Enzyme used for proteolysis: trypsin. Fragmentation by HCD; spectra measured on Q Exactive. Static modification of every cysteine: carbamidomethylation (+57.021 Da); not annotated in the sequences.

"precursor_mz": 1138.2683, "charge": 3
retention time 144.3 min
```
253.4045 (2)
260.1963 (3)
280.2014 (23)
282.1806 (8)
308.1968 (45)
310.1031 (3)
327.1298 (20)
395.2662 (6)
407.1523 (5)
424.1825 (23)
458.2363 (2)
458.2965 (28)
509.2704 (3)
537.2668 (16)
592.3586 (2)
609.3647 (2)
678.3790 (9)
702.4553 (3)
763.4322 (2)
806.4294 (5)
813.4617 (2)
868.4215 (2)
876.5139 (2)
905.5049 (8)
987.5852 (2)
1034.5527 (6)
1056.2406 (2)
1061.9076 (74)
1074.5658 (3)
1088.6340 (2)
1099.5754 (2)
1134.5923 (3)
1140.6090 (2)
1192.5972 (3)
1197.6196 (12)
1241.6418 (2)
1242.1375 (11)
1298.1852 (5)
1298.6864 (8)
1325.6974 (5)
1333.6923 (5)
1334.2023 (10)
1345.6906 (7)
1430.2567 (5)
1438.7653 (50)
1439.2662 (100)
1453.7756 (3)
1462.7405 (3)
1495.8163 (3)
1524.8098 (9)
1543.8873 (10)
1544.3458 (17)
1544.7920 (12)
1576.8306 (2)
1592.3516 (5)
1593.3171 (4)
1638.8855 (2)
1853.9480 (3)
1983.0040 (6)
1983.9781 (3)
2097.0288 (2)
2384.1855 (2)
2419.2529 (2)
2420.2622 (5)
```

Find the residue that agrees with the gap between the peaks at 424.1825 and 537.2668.
Between the peaks lies a gap of 113.0843, matching leucine or isoleucine (L/I), for which the residue mass is 113.0841.

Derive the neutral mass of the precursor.
3411.783 Da, obtained as 3 × (m/z − 1.00728).

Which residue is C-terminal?
K = lysine.

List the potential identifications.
{"NDPPIPLAIVDATIESELAQKYEVQGYPTLK": "99%"}

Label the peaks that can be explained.
260.20,y2 +LK
458.30,y4 +PT
678.38,y6 +GY
806.43,y7 +Q
905.50,y8 +V
1034.55,y9 +E
1197.62,y10 +Y
1325.70,y11 +K
1453.78,y12 +Q
1524.81,y13 +A
1853.95,y16 +SEL
1983.00,y17 +E
1134.59,y20++ +ATI
1241.64,y22++ +VD
1298.19,y23++ +I
1333.69,y24++ +A
1438.77,y26++ +PL
1592.35,y29++ +PPI
1061.91,y29+++
327.13,b3 +NDP
424.18,b4 +P
537.27,b5 +I
509.27,y9-NH3++
1430.26,y26-NH3++
310.10,b3-NH3
407.15,b4-NH3
1099.58,b21-H2O++
282.18,internal PLA
308.20,internal PPI
395.27,internal IPLA
1298.69,y23++ isotope
1334.20,y24++ isotope
1439.27,y26++ isotope